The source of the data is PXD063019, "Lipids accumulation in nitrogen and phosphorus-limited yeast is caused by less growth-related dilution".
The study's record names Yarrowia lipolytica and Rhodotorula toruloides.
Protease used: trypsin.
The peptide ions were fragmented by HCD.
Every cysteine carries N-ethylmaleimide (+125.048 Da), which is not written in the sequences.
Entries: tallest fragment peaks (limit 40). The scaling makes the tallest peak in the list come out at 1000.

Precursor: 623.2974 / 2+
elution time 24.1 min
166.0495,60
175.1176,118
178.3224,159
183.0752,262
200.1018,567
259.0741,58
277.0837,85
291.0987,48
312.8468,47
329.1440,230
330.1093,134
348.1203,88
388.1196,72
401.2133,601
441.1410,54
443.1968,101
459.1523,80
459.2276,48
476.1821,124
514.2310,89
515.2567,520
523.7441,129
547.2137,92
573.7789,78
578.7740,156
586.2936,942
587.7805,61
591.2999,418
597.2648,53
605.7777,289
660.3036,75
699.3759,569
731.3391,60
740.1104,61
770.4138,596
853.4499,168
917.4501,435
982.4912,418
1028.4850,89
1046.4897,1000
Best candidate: AQEM(+15.99)ALANPER [0.99]
Theoretical neutral mass: 1244.5819 Da; Precursor error: -1.4 ppm; Share of listed intensity explained: 88%; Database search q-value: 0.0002; Neutral mass: 1244.580 Da; Stretches of unproven order: P9-E10
Peak assignments: 175.1176 y(1) | 183.0752 b(2)-NH3 | 200.1018 b(2) | 259.0741 int(EM(+15.99)-H2O) | 277.0837 int(EM(+15.99)) | 329.1440 b(3) | 330.1093 int(EM(+15.99)A-H2O) | 348.1203 int(EM(+15.99)A) | 401.2133 y(3) | 459.1523 b(4)-NH3 | 459.2276 y(8)^2+ | 476.1821 b(4) | 515.2567 y(4) | 523.7441 y(9)^2+ | 547.2137 b(5) | 578.7740 y(10)-H2O^2+ | 586.2936 y(5) | 587.7805 y(10)^2+ | 591.2999 prec-CH4SO^2+ | 660.3036 b(6) | 699.3759 y(6) | 731.3391 b(7) | 770.4138 y(7) | 853.4499 y(8)-CH4SO | 917.4501 y(8) | 982.4912 y(9)-CH4SO | 1028.4850 y(9)-H2O | 1046.4897 y(9)